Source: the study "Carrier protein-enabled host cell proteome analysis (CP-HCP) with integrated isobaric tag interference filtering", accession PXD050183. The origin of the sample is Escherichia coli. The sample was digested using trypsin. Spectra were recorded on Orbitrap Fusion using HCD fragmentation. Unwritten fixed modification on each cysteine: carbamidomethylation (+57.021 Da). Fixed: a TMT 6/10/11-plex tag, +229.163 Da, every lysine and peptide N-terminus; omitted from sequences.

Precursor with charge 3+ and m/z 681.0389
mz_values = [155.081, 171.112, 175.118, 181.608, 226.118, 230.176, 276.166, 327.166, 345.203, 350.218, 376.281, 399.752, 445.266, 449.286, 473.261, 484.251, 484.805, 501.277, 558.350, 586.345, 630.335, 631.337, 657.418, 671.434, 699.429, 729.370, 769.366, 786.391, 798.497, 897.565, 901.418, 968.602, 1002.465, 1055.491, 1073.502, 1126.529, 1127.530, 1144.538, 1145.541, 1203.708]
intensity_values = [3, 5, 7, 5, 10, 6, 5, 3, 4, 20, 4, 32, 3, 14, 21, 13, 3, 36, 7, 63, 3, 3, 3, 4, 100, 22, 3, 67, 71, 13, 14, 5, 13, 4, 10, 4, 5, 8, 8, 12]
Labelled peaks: 175.118: y1; 276.166: y2; 501.277: y4; 729.370: y6; 786.391: y7; 901.418: y8; 1002.465: y9; 1073.502: y10; 1144.538: y11; 699.429: b5; 798.497: b6; 897.565: b7; 968.602: b8; 484.251: y4-NH3; 769.366: y7-NH3; 1055.491: y10-H2O; 1126.529: y11-H2O; 155.081: int. GP; 171.112: int. VA; 226.118: int. PQ; 327.166: int. PQT; 1127.530: y11-H2O 13C; 1145.541: y11 13C
Top hit: DGAILVVAATDGPMPQTR
Match confidence: 0.99
Formula: C85[13C]4H150N23[15N]O28S
Calculated monoisotopic mass: 2040.0877 Da
Precursor error: +3.5 ppm
Share of listed intensity explained: 67%
Backbone bonds with an ion: 11 of 17
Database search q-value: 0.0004
Taxon: Escherichia coli
Measured neutral mass: 2040.095 Da
Peptide ends: one end was not made by the enzyme